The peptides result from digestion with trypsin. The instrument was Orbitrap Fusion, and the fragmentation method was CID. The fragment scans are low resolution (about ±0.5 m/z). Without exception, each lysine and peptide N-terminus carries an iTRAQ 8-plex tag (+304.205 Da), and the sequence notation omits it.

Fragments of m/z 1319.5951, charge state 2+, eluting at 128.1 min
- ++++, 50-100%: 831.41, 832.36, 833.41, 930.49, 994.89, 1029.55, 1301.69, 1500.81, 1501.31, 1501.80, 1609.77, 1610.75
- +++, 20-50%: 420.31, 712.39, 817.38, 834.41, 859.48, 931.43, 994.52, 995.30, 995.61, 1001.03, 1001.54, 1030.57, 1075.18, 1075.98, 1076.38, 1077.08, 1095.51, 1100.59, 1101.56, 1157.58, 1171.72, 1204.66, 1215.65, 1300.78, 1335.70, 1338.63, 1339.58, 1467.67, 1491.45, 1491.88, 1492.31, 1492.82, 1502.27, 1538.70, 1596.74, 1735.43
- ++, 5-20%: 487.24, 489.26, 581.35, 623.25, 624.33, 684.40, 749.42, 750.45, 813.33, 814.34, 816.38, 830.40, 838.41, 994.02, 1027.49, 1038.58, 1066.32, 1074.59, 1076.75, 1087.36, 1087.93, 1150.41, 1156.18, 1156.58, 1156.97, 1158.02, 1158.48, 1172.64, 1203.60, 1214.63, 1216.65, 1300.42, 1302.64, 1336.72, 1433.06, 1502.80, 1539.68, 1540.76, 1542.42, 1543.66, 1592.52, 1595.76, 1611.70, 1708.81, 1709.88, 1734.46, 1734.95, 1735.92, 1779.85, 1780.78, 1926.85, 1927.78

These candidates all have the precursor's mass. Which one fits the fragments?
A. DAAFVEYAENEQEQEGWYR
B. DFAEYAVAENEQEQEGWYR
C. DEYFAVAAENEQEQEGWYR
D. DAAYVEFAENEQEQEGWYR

The answer is C. Per candidate, the matched b and y ions number 13 for A, 15 for B, 19 for C and 13 for D.

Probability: 99%
Peak identities: y4 = 581.35 | y6 +QE = 838.41 | y8 +QE = 1095.51 | y10 +NE = 1338.63 | y11 +E = 1467.67 | y12 +A = 1538.70 | y13 +A = 1609.77 | y14 +V = 1708.81 | y15 +A = 1779.85 | y16 +F = 1926.85 | b1 +D = 420.31 | b3 +EY = 712.39 | b4 +F = 859.48 | b5 +A = 930.49 | b6 +V = 1029.55 | b7 +A = 1100.59 | b8 +A = 1171.72 | b9 +E = 1300.78 | a3 = 684.40 | a6 = 1001.54 | b5 13C = 931.43 | b6 13C = 1030.57 | b7 13C = 1101.56 | b8 13C = 1172.64 | y10 13C = 1339.58 | y12 13C = 1539.68 | y13 13C = 1610.75 | y14 13C = 1709.88 | y15 13C = 1780.78 | y16 13C = 1927.78